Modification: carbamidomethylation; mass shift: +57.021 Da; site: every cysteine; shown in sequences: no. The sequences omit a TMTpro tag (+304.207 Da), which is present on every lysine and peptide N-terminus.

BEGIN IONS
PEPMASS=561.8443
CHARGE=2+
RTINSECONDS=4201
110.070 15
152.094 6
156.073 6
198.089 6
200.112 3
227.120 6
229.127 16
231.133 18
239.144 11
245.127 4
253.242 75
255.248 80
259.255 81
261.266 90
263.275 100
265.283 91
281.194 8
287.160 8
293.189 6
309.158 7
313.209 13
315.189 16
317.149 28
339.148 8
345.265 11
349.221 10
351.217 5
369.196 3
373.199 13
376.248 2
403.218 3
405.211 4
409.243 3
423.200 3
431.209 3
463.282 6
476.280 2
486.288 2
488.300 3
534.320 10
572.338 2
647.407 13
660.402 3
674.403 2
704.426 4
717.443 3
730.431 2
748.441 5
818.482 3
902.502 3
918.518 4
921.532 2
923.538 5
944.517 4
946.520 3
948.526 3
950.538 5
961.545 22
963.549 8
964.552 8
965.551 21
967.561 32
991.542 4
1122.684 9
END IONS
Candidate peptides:
- TGALTLSR - fairly confident, 90%
Calculated mass: 1121.6729 Da
Mass error: +1.0 ppm
Share of listed intensity explained: 6%
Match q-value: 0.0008
Order not shown by the fragments: T1-G2, L6-R8
Peak assignments: b4 = 647.407, b3 = 534.320, precursor = 1122.684, b2 = 463.282, b5 = 748.441, y2-NH3 = 245.127, y6 = 660.402, b5-H2O = 730.431, y4 = 476.280, y5-NH3 = 572.338

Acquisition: Organism of origin: Cricetulus griseus. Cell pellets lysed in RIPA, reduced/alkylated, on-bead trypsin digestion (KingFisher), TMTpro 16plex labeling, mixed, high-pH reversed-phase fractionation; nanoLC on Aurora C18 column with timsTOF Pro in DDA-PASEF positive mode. Experimental condition: run type: fraction series; strain: CHO-K1 GS; material: cells; extract: tryptic peptides, high pH reversed-phase fraction; fraction: fraction 3. The proteins were cleaved with trypsin. Mass spectrometer used: timsTOF Pro.